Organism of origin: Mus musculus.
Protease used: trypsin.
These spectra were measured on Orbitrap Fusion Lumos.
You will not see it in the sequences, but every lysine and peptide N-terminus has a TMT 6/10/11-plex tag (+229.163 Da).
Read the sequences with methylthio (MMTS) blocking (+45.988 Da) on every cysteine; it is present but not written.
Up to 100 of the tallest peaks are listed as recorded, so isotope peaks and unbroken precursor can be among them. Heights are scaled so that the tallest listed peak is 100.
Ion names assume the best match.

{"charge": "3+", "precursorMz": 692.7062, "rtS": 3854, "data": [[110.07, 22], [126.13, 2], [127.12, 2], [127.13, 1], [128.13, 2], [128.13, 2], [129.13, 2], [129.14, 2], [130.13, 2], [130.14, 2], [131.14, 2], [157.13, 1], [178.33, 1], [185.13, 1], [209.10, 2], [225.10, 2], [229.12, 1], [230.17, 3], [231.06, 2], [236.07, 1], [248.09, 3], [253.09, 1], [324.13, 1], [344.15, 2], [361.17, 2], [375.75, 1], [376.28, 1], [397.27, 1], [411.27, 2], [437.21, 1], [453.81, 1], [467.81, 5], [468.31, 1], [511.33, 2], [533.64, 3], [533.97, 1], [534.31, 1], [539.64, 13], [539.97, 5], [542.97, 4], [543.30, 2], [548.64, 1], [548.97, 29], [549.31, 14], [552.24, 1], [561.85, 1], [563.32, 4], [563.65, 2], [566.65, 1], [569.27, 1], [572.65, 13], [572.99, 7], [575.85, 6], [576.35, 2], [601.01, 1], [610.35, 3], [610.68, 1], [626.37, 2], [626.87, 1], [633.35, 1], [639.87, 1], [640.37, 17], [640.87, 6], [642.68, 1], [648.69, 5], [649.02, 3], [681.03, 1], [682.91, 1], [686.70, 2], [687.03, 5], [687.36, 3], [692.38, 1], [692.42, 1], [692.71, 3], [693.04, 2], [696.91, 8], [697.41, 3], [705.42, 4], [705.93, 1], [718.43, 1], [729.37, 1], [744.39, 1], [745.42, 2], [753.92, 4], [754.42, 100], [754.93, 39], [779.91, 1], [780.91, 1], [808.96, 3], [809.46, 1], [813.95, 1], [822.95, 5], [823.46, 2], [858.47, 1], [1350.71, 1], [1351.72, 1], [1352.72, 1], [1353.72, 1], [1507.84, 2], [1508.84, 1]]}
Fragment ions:
  754.42 b(9)++
  754.93 b(9)++ 13C
  110.07 imm H
  640.37 b(7)++
  696.91 b(8)++
  575.85 b(6)++
  640.87 b(7)++ 13C
  687.03 precursor-NH3+++
  467.81 b(4)++
  822.95 b(10)++
  687.36 precursor-NH3+++ 13C
  692.71 precursor+++
  248.09 y(2)
  697.41 b(8)++ 13C
  230.17 intact tag
  693.04 precursor+++ 13C
  511.33 b(5)++
  411.27 b(3)++
  823.46 b(10)++ 13C
  361.17 y(3)
  131.14 reporter ion
  1507.84 b(9)
  127.12 reporter ion
  128.13 reporter ion
  126.13 reporter ion
  576.35 b(6)++ 13C
  129.13 reporter ion
  128.13 reporter ion
  130.14 reporter ion
  344.15 y(3)-NH3
  209.10 int(HA)
  130.13 reporter ion
  225.10 int(DH-CO)
  231.06 y(2)-NH3
  745.42 b(9)-H2O++
  686.70 precursor-H2O+++
  129.14 reporter ion
  858.47 b(11)++
  127.13 reporter ion
  813.95 b(10)-H2O++
  157.13 int(AI-CO)
  468.31 b(4)++ 13C
  375.75 b(2)++
  437.21 int(LDHA)
  253.09 int(DH)
  569.27 y(5)
  1508.84 b(9) 13C
  229.12 int(LD)
  552.24 y(5)-NH3
  185.13 int(AI)
  324.13 int(DHA)
ID: YKAISEELDHALND - confident, 99%
Modifications: only the fixed ones | Molecular formula: C86[13C]8H148N20[15N]2O30 | Calculated mass: 2075.0941 Da | Error: +1.3 ppm | Explained intensity: 65% | Cleavages seen: 11 of 13 | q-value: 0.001 | Protein's organism: Mus musculus | Observed mass: 2075.097 Da | Peptide ends: one end was not made by the enzyme | Residues the ladder does not order: Y1-K2, N13-D14